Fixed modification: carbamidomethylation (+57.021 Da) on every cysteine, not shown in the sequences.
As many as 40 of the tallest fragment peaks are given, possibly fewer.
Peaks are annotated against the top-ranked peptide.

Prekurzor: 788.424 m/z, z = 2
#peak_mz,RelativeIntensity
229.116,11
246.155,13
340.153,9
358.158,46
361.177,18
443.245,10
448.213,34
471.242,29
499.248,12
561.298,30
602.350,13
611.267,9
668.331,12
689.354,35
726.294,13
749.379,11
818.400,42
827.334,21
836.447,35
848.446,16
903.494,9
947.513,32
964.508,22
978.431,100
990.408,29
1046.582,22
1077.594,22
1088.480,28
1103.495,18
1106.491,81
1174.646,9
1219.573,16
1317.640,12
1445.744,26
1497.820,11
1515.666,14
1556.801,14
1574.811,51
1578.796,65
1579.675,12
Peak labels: 602.35: y5 | 836.45: y7 | 964.51: y8 | 1077.59: y9 | 499.25: b4 | 1445.74: y12-NH3
Potential peptides:
- IQQELQSFQVDLK [90%]
Modifications: none | Calculated monoisotopic mass: 1574.8304 Da | Share of listed intensity explained: 13% | Cleavages seen: 4 of 12 | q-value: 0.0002 | Taxon: Mus musculus | Residues whose order the peaks leave open: I1-E4, S7-F8, Q9-K13

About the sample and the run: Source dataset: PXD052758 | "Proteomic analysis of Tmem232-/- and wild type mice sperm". Sample from Mus musculus. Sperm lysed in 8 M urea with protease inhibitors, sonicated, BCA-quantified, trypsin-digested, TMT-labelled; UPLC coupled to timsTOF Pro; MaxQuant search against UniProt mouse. Conditions of this sample: material: sperm from caudal epididymis; time: 8 weeks old; multiplexed genotypes: Tmem232 knockout and wild type. Protein digestion was performed with trypsin. Mass spectrometer: timsTOF Pro. Note that fragments of known charge are reported as if singly charged.